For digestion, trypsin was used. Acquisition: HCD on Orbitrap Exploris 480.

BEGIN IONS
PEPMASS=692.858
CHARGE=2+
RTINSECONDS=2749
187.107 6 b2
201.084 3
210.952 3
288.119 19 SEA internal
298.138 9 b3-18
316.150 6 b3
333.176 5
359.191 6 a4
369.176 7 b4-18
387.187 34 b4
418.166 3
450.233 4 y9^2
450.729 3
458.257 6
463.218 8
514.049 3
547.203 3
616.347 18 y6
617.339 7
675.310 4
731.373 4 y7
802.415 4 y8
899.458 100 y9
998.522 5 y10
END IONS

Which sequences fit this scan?
VSEAVPADGPTVSR (confidence 99%)

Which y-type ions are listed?
y6, y7, y8, y9 and y10.